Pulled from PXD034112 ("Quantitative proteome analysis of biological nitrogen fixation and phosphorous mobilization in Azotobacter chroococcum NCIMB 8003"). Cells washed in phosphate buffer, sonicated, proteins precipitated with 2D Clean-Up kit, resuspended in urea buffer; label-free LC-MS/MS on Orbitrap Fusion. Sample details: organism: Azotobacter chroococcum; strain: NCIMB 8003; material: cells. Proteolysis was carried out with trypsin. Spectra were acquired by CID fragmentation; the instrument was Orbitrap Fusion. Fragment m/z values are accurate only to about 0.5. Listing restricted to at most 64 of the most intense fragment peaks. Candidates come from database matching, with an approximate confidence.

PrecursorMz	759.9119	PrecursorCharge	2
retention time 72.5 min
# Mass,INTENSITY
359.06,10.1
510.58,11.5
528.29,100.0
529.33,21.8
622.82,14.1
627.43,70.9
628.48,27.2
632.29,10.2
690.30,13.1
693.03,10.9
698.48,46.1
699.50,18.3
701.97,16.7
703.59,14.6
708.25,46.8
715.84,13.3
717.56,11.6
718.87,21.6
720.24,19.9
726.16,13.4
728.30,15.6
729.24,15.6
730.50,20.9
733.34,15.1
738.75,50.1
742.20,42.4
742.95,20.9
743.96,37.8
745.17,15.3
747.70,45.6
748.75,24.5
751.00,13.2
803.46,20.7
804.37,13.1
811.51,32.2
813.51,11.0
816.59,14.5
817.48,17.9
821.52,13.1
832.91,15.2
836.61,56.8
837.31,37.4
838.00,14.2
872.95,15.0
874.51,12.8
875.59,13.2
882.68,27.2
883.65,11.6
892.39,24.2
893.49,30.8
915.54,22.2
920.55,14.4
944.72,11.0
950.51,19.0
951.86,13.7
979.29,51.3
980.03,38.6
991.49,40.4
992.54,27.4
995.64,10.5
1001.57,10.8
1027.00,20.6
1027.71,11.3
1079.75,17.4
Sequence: TC[+57.0215]DFLALAVPGVQK (highly likely)
Elemental formula: C68H111N17O20S | Precursor error: +11.9 ppm | Bonds covered: 6 of 13 | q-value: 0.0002 | Order not fixed by the main ion series: T1-F4, P10-K14
What each peak is: y5 = 528.29 | y6 = 627.43 | y7 = 698.48 | y8 = 811.51 | y9 = 882.68 | y10 = 995.64 | b6 = 708.25 | b7 = 821.52 | b8 = 892.39 | b9 = 991.49 | b3-H2O = 359.06 | b6-H2O = 690.30 | b7-H2O = 803.46 | b8-H2O = 874.51 | prec-H2O^2 = 751.00 | y5 isotope = 529.33 | y6 isotope = 628.48 | y7 isotope = 699.50 | b7-H2O isotope = 804.37 | y9 isotope = 883.65 | b9 isotope = 992.54